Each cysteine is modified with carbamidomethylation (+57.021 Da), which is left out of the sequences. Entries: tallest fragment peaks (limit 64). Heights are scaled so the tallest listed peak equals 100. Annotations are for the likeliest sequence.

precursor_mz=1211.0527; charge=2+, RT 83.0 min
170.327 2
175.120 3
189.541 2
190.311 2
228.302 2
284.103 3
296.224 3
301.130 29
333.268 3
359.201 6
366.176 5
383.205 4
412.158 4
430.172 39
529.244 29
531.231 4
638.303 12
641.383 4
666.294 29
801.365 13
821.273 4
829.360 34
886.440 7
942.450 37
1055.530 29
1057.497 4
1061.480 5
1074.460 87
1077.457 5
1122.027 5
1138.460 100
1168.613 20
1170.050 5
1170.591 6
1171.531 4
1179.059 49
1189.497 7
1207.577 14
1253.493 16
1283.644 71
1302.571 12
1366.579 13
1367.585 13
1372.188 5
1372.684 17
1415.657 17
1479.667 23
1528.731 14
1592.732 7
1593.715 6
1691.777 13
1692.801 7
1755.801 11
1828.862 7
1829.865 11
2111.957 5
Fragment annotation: 175.120 = y1; 301.130 = b2; 359.201 = y3; 366.176 = int HEV; 412.158 = b3-H2O; 430.172 = b3; 529.244 = b4; 638.303 = a5; 666.294 = b5; 801.365 = a6; 829.360 = b6; 942.450 = b7; 1055.530 = b8; 1074.460 = y11-CH4SO; 1138.460 = y11; 1168.613 = b9; 1179.059 = precursor-CH4SO^2+; 1189.497 = y12-CH4SO; 1253.493 = y12; 1283.644 = b10; 1302.571 = y13-CH4SO; 1366.579 = y13; 1367.585 = y13 isotope; 1415.657 = y14-CH4SO; 1479.667 = y14; 1592.732 = y15; 1755.801 = y16; 1828.862 = y17-CH4SO; 1829.865 = y17-CH4SO isotope
Peptide call: YHEVHYILLDPSCSGSGM[Oxidation]PSR, probability 0.99
Modified residues: oxidation on M18; Formula: C104H157N29O34S2; Calculated mass: 2420.0889 Da; Precursor error: +0.8 ppm; Matched intensity: 83%; Protein: 28S rRNA (cytosine-C(5))-methyltransferase (NSUN5, Q96P11); Species: Homo sapiens; Observed mass: 2420.091 Da; Residues the ladder does not order: Y1-H2, P11-M18, P19-S20

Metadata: The biological material was derived from Homo sapiens. The sample: strain: LoVo. Digest: trypsin. Fragmented by HCD.